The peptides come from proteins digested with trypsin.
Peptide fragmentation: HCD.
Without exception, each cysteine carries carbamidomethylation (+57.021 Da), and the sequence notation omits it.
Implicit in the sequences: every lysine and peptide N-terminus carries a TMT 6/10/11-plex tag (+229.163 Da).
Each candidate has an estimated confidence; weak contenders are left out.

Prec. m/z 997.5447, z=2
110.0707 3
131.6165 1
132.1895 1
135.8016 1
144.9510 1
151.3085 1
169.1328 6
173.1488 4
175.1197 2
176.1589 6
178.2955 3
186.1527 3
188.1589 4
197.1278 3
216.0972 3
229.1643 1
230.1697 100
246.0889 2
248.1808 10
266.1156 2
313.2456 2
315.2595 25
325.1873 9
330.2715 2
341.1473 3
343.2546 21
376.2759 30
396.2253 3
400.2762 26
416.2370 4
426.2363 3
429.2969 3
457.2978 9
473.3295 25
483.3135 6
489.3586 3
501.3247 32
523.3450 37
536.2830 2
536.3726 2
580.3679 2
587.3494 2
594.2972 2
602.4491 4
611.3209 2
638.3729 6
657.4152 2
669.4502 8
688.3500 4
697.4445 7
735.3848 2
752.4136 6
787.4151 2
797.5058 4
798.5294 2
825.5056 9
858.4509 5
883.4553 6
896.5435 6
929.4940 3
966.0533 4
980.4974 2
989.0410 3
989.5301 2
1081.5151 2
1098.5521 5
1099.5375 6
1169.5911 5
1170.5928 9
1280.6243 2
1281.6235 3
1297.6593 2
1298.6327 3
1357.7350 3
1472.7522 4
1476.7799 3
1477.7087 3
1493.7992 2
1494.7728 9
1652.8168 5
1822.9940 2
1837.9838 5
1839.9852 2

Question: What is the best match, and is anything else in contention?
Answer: {"IGTPVQATNMNDFK": 0.99}

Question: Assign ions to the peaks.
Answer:
  230.1697 tag ion
  523.3450 y(2)
  501.3247 b(3)
  376.2759 y(1)
  400.2762 b(2)
  473.3295 a(3)
  315.2595 a(1)
  343.2546 b(1)
  825.5056 b(6)
  325.1873 internal PVQ
  669.4502 a(5)
  697.4445 b(5)
  883.4553 y(5)
  752.4136 y(4)
  638.3729 y(3)
  169.1328 internal PV-CO
  483.3135 b(3)-H2O
  896.5435 b(7)
  1098.5521 y(7)
  1169.5911 y(8)
  797.5058 a(6)
  197.1278 internal PV
  1281.6235 y(9)-NH3 iso1
  216.0972 internal TN
  426.2363 internal TPVQ
  396.2253 internal PVQA
  1280.6243 y(9)-NH3
  580.3679 b(4)-H2O
  735.3848 y(4)-NH3
  246.0889 internal NM
  1081.5151 y(7)-NH3

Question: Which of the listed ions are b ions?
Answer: b1, b2, b3, b5, b6 and b7.

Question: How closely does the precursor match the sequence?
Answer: Error in ppm: +2.0 (calculated m/z 997.5427).

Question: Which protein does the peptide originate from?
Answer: Thioredoxin-like protein 1 (TXNL1, O43396, Homo sapiens), residues 266 to 279; the same sequence is also encoded elsewhere (other genes: 1).

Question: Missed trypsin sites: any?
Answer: There are none.